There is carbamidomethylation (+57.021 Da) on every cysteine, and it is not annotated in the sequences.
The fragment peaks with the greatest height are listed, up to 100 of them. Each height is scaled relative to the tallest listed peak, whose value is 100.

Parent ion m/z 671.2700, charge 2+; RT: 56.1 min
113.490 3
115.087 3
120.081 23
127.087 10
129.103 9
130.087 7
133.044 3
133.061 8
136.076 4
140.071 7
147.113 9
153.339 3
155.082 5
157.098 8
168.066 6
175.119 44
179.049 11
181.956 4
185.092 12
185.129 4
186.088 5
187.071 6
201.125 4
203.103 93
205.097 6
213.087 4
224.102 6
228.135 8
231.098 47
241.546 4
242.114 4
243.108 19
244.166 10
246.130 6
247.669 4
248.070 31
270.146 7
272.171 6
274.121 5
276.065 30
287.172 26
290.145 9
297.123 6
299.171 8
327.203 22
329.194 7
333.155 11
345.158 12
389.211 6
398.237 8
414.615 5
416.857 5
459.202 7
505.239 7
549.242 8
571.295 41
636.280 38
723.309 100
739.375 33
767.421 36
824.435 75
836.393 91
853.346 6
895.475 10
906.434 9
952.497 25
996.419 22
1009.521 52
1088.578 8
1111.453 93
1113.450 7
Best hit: TEN[Deamidated]CLSSCVDR - fairly high
Modified residues: deamidation on N3
Chemical formula: C50H84N16O23S2
Calculated mass: 1340.5337 Da
Error: -6.1 ppm
Matched intensity: 49%
Bond coverage: 9 of 10
From protein: Mitochondrial import inner membrane translocase subunit Tim8 B (TIMM8B, Q9Y5J9)
Order not fixed by the main ion series: T1-E2
Annotated peaks: 133.044 -> immonium C(cam), 175.119 -> y1, 201.125 -> int(LS), 203.103 -> a2, 213.087 -> b2-H2O, 231.098 -> b2, 248.070 -> int(SC), 274.121 -> int(CL), 276.065 -> int(N[Deamidated]C), 290.145 -> y2, 389.211 -> y3, 549.242 -> y4, 636.280 -> y5, 723.309 -> y6, 836.393 -> y7, 996.419 -> y8, 1111.453 -> y9

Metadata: The sample under study is from Homo sapiens. The sample: strain: HEK293T; material: cells; method: Q Exactive, data-dependent MS/MS. The digestion used trypsin. The method of fragmentation was HCD.